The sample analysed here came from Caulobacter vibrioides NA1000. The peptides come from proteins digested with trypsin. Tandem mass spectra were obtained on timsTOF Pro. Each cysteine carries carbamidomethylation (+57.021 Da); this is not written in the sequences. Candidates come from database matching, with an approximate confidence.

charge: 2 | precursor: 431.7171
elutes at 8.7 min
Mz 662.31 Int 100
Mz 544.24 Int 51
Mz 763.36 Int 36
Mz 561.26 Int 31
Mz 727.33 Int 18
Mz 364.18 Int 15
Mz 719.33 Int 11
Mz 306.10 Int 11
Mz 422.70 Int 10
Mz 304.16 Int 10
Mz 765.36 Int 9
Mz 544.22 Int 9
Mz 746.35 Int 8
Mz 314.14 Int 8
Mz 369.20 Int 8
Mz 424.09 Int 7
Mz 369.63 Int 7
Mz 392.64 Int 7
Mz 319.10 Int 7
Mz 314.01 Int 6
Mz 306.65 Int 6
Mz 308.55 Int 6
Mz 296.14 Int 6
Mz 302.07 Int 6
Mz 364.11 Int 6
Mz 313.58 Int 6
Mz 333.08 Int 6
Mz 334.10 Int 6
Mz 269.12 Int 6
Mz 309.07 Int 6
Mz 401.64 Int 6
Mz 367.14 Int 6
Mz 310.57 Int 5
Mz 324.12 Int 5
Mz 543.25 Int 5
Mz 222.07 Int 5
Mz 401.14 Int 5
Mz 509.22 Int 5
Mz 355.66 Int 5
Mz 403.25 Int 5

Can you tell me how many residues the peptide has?
It contains 7 residues.

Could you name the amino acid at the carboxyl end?
R, arginine.

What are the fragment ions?
304.16 y2, 561.26 y4, 662.31 y5, 763.36 y6, 543.25 y4-H2O, 544.24 y4-NH3

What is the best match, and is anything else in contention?
1) VTTQEER - 0.95

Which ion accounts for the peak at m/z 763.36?
The ion observed at m/z 763.36 is y6. It represents the last 6 residues (TTQEER), charge 1+.

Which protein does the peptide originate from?
Flagellar M-ring protein (fliF, Q04954), residues 247 to 253.